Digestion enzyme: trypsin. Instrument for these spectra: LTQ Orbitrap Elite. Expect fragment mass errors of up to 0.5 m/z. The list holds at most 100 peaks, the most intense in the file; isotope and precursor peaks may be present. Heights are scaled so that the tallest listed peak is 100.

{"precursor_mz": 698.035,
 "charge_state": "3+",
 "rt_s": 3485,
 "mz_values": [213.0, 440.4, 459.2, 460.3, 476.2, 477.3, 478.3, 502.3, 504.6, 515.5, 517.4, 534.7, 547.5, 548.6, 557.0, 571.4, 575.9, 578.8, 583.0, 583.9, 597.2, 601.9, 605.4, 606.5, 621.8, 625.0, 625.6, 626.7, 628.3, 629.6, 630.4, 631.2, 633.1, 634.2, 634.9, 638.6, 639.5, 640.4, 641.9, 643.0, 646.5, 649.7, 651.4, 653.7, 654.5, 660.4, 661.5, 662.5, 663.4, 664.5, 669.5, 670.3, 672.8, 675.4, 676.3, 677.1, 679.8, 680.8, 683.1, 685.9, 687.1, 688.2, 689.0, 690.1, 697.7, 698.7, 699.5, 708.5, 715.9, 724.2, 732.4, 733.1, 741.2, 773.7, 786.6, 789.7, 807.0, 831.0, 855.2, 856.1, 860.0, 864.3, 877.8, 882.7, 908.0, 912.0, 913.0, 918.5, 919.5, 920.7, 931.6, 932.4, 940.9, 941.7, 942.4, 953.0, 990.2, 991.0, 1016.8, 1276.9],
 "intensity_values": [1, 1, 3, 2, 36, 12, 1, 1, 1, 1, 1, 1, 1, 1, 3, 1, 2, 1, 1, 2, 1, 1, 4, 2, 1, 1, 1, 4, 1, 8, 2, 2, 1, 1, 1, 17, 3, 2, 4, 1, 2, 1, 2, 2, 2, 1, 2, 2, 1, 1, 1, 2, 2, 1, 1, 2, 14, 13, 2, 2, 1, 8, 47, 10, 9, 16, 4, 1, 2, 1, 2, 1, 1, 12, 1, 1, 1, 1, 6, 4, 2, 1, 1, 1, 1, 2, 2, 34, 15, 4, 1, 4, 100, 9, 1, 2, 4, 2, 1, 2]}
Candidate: LVGNYGEVFDRNVGAGSPLK
Confidence: confident, 99%
PTMs: none | Cleavages seen: 7 of 19 | Order not shown by the fragments: G6-N12, G14-K20
Ion assignments:
629.6 y7+
630.4 y7+ isotope
683.1 b12++
773.7 y15++
855.2 y16++
912.0 y17++
940.9 y18++
990.2 y19++